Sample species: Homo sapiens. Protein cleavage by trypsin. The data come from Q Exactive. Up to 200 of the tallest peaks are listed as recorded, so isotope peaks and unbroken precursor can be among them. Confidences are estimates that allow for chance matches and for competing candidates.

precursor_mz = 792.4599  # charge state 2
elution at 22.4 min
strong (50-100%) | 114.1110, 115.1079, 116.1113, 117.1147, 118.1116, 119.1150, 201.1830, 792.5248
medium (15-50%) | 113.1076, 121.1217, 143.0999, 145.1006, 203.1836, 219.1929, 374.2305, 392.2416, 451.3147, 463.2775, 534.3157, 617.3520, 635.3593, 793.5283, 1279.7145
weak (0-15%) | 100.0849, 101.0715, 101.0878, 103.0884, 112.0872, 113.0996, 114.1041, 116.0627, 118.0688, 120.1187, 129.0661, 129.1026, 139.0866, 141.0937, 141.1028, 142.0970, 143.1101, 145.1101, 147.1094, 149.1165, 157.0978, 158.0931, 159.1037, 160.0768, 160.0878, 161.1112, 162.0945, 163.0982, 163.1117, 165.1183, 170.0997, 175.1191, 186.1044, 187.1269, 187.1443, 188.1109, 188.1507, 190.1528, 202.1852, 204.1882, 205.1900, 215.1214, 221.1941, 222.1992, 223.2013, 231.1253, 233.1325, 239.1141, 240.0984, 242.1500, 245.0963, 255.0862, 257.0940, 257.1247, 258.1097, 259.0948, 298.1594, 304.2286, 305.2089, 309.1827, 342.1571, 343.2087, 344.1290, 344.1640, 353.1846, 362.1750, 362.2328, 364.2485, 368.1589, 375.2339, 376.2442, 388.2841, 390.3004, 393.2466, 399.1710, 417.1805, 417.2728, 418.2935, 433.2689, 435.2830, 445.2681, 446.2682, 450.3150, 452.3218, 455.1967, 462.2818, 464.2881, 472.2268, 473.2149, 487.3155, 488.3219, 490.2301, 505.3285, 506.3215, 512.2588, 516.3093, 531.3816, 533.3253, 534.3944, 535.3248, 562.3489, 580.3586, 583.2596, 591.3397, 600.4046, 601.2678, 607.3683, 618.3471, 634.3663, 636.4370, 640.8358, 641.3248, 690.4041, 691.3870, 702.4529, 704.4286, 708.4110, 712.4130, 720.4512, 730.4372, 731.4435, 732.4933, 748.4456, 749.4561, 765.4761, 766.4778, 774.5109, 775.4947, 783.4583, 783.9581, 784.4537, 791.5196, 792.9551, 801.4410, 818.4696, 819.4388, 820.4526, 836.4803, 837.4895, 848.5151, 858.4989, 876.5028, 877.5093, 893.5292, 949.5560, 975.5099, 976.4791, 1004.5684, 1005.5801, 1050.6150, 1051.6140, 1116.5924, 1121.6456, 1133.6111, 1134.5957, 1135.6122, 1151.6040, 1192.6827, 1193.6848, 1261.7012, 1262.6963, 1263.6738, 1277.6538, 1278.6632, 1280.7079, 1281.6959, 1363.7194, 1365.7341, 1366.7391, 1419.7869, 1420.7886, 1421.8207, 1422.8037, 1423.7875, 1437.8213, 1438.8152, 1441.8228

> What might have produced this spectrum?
{"[iTRAQ8plex]-SAATLQQEK[iTRAQ8plex]": "99%"}

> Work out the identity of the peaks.
451.3147,y1
580.3586,y2
708.4110,y3
836.4803,y4
949.5560,y5
1050.6150,y6
1121.6456,y7
1192.6827,y8
392.2416,b1
463.2775,b2
534.3157,b3
635.3593,b4
748.4456,b5
876.5028,b6
1004.5684,b7
1133.6111,b8
562.3489,y2-H2O
690.4041,y3-H2O
691.3870,y3-NH3
818.4696,y4-H2O
819.4388,y4-NH3
445.2681,b2-H2O
516.3093,b3-H2O
617.3520,b4-H2O
730.4372,b5-H2O
858.4989,b6-H2O
1116.5924,b8-NH3
364.2485,a1
435.2830,a2
506.3215,a3
607.3683,a4
720.4512,a5
848.5151,a6
783.4583,parent-H2O++
783.9581,parent-NH3++
101.0715,imm. Q
305.2089,whole tag
113.1076,tag reporter
114.1041,tag reporter
114.1110,tag reporter
115.1079,tag reporter
116.1113,tag reporter
117.1147,tag reporter
118.1116,tag reporter
119.1150,tag reporter
120.1187,tag reporter
121.1217,tag reporter
393.2466,b1 M+1
446.2682,b2-H2O M+1
452.3218,y1 M+1
731.4435,b5-H2O M+1
784.4537,parent-NH3++ M+1
837.4895,y4 M+1
877.5093,b6 M+1
1005.5801,b7 M+1
1051.6140,y6 M+1
1193.6848,y8 M+1